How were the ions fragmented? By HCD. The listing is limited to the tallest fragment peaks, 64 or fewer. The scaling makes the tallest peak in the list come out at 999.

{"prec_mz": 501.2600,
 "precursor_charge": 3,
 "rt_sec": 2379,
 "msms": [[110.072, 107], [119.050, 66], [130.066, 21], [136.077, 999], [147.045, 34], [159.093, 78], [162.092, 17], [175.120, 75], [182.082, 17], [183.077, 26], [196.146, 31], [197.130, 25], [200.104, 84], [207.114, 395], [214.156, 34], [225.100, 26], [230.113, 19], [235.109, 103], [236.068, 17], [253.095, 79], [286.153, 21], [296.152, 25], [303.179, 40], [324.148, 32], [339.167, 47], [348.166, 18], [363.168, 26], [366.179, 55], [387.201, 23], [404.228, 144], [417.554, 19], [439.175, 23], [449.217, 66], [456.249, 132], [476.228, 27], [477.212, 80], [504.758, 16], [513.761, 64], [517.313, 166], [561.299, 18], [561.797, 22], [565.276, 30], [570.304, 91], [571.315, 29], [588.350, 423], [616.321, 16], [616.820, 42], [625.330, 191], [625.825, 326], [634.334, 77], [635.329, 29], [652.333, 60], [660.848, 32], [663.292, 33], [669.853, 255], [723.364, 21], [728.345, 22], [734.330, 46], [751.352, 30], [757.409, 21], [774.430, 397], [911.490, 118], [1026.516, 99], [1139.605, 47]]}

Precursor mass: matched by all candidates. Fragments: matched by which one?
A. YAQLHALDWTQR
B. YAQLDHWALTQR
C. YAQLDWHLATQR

The answer is B.

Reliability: almost certain
Peak identities: 175.120: y1 | 303.179: y2 | 404.228: y3 | 517.313: y4 | 588.350: y5 | 774.430: y6 | 911.490: y7 | 456.249: y7 2+ | 1026.516: y8 | 513.761: y8 2+ | 1139.605: y9 | 570.304: y9 2+ | 634.334: y10 2+ | 669.853: y11 2+ | 235.109: b2 | 363.168: b3 | 728.345: b6 | 286.153: y2-NH3 | 387.201: y3-NH3 | 757.409: y6-NH3 | 504.758: y8-H2O 2+ | 561.299: y9-H2O 2+ | 561.797: y9-NH3 2+ | 625.330: y10-H2O 2+ | 625.825: y10-NH3 2+ | 660.848: y11-H2O 2+ | 207.114: a2 | 200.104: int AQ | 225.100: int DH-CO | 230.113: int TQ | 253.095: int DH | 296.152: int HW-CO | 324.148: int HW | 366.179: int LDH | 439.175: int DHW | 110.072: Imm-H | 136.077: Imm-Y | 159.093: Imm-W